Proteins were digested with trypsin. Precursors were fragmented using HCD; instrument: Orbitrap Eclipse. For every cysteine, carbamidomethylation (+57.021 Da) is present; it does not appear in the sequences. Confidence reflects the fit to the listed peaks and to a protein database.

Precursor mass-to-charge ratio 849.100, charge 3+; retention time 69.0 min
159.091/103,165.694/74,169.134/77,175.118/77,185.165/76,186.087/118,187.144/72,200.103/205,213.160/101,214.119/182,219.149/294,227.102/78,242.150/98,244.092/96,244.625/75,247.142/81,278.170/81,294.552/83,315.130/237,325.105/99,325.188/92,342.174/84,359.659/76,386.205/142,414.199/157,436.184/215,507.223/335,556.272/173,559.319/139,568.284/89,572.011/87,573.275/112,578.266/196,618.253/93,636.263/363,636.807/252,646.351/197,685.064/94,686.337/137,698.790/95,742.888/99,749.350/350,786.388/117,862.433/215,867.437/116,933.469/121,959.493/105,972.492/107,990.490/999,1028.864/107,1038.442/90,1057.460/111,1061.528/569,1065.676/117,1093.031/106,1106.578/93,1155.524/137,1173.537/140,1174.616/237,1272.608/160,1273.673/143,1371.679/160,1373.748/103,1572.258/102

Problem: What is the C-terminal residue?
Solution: K, lysine.

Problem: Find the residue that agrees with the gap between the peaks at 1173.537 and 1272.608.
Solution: Difference 99.071, in line with valine (V) (residue mass 99.068).

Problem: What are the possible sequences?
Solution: AQDVAAGDGTTSVVVIAGALLEACEK
Confidence: very high, 99%

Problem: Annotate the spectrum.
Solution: y9 990.490, y10 1061.528, y5 636.263, y6 749.350, y4 507.223, y11 1174.616, b3 315.130, y7 862.433, y3 436.184, b2 200.103, b6 556.272, b15 1371.679, b14 1272.608, b4 414.199, y12 1273.673, a4 386.205, b13 1173.537, b13-H2O 1155.524, y8 933.469, VI internal 213.160, VAA internal 242.150, QD internal 244.092, y5-H2O 618.253, VI-CO internal 185.165

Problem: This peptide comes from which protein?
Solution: T-complex protein 1 subunit delta (CCT4, Q9VK69), residues 90 to 115.

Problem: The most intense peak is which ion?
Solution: Peak at m/z 990.490, assigned y9: the last 9 residues (GALLEACEK), charge 1+.